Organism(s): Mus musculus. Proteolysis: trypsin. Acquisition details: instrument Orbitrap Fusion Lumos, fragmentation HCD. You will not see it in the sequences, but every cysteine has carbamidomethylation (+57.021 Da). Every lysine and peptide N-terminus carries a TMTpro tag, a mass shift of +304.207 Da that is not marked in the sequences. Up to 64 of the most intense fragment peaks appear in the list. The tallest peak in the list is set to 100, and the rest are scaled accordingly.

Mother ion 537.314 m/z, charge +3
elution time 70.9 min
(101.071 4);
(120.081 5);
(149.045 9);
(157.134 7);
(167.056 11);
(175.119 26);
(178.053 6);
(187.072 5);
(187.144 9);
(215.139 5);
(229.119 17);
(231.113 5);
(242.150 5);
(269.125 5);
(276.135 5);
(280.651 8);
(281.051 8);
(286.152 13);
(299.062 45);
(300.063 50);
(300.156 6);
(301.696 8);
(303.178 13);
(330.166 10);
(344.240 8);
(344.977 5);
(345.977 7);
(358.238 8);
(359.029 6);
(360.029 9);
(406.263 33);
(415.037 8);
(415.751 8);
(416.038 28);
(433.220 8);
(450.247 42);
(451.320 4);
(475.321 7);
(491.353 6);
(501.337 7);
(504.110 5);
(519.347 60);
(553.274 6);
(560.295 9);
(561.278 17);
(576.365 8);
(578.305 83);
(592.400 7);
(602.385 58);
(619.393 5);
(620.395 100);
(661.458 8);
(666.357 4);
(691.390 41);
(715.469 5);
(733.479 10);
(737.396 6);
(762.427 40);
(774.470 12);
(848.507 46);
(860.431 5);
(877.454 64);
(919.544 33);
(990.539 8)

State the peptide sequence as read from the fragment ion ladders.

Precursor neutral mass is 1608.920 Da (m/z 537.314, charge state 3+).

Beginning at water plus a proton (19.018), read the y ions from the C-terminus:
y1 175.119: +156.101 = R
y2 303.178: +128.059 = Q
y3 450.247: +147.069 = F
y4 578.305: +128.058 = Q
y5 691.390: +113.085 = L/I
y6 762.427: +71.037 = A
y7 877.454: +115.027 = D
y8 990.539: +113.085 = L/I
The whole peptide (MH+) lies 619.39 above the last y ion, matching an unread stretch

Here is the b series, read from the N-terminus and starting from a proton (1.007):
b1 406.263: +405.256 = T with the terminal +304.21
b2 519.347: +113.084 = L/I
b3 620.395: +101.048 = T
b4 733.479: +113.084 = L/I
b5 848.507: +115.028 = D
b6 919.544: +71.037 = A

So the match is TLTIDAIQFQR, and its mass works out to 1608.916 Da. The ladders do not distinguish L from I.

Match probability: 0.99
Matched peaks:
immonium Q: 101.071
immonium F: 120.081
y1: 175.119
internal-DA: 187.072
internal-LT-CO: 187.144
internal-LT: 215.139
internal-ID: 229.119
internal-IQ: 242.150
internal-QF: 276.135
y2-NH3: 286.152
internal-IDA: 300.156
y2: 303.178
internal-TID: 330.166
b1: 406.263
y3-NH3: 433.220
y3: 450.247
a2: 491.353
b2-H2O: 501.337
b2: 519.347
y4-H2O: 560.295
y4-NH3: 561.278
y4: 578.305
a3: 592.400
b3-H2O: 602.385
b3: 620.395
y5: 691.390
b4-H2O: 715.469
b4: 733.479
y6: 762.427
b5: 848.507
y7-NH3: 860.431
y7: 877.454
b6: 919.544
y8: 990.539